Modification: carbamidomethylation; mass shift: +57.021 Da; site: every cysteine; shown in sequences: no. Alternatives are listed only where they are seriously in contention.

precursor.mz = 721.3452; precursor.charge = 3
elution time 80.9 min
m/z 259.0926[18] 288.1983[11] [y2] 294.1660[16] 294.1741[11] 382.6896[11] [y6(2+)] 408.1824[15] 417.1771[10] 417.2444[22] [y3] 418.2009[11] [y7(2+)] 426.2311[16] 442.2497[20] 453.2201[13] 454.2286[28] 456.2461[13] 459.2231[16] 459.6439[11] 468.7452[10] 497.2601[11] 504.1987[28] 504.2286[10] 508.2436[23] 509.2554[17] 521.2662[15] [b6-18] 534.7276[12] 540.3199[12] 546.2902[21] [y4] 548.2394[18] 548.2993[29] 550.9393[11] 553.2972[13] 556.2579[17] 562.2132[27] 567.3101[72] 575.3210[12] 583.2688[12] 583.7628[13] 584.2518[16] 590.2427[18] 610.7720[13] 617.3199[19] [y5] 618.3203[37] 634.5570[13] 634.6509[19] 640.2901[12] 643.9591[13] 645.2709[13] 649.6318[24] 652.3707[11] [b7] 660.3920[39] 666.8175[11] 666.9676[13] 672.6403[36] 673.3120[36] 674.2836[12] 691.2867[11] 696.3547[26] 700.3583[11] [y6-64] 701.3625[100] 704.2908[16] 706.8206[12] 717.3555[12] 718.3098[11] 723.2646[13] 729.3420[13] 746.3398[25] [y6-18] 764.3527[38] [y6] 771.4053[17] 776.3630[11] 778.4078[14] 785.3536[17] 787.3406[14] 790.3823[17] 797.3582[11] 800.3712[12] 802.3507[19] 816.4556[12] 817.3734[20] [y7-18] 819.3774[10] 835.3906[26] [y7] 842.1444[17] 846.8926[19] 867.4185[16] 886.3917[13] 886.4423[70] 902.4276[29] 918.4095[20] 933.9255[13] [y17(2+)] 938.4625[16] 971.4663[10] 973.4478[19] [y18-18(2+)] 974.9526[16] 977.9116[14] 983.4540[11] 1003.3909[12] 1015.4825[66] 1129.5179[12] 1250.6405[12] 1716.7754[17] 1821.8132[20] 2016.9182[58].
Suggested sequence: VVPGADLIENGFDAM[Oxidation]AEELR (90%)
Mods: oxidation on M15 | Elemental formula: C93H148N24O33S | Calculated mass: 2161.0361 Da | Precursor error: -10.3 ppm | Share of listed intensity explained: 14% | Bonds covered: 8 of 19 | Protein match: Complement component C6 (CO6, C0H9G0) | Neutral mass: 2161.014 Da

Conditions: Protein cleavage by trypsin. Note that the instrument was timsTOF Pro.